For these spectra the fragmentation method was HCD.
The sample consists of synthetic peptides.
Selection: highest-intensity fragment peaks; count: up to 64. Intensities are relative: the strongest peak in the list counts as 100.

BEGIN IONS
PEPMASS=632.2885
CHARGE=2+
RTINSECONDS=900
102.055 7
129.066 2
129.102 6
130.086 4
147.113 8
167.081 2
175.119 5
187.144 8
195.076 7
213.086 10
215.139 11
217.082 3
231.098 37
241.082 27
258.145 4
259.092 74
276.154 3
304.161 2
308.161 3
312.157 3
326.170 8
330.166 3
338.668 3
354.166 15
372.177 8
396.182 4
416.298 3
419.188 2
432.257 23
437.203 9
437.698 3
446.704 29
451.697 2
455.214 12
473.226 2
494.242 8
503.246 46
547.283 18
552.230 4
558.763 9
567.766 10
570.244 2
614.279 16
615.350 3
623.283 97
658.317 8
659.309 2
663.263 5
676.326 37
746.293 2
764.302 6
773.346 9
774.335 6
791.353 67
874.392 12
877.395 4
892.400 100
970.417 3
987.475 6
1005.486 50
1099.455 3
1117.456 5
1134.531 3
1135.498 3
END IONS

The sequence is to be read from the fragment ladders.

Since the precursor at m/z 632.2885 has charge 2+, its neutral mass is 1262.562 Da.

The y series is read from the C-terminus and starts from water plus a proton (19.018):
y1 147.113: +128.095 = K
y2 276.154: +129.041 = E
y3 432.257: +156.103 = R
y4 547.283: +115.026 = D
y5 676.326: +129.043 = E
y6 791.353: +115.027 = D
y7 892.400: +101.047 = T
y8 1005.486: +113.086 = L/I
y9 1134.531: +129.045 = E
Going from the last y ion to the whole peptide (MH+): 129.04 = E

b series (read from the N-terminus; start 1.007, a proton):
b2 259.092: +258.085 = a gap consistent with E + E
b3 372.177: +113.085 = L/I
b4 473.226: +101.049 = T
b 1117.456: +644.230 = an unassigned stretch
The gap from the last b ion to the whole peptide (MH+, less water) is 128.10, which corresponds to K

Peptide match EELTDEDREK; calc. mass 1262.563 Da. Note that the steps do not separate L from I.

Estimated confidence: very high
Ions assigned:
102.055: a1
129.102: y1-18
130.086: y1-17
147.113: y1
187.144: internal LT-28
215.139: internal LT
217.082: internal TD
231.098: a2
241.082: b2-18
258.145: y2-18
259.092: b2
276.154: y2
312.157: internal LTD-18
330.166: internal LTD
338.668: y5^2+
354.166: b3-18
372.177: b3
396.182: y6^2+
432.257: y3
437.698: y7-18^2+
446.704: y7^2+
455.214: b4-18
473.226: b4
494.242: y8-18^2+
503.246: y8^2+
547.283: y4
558.763: y9-18^2+
567.766: y9^2+
570.244: b5-18
623.283: precursor-18^2+
658.317: y5-18
676.326: y5
773.346: y6-18
791.353: y6
874.392: y7-18
892.400: y7
970.417: b8-18
987.475: y8-18
1005.486: y8
1099.455: b9-18
1117.456: b9
1134.531: y9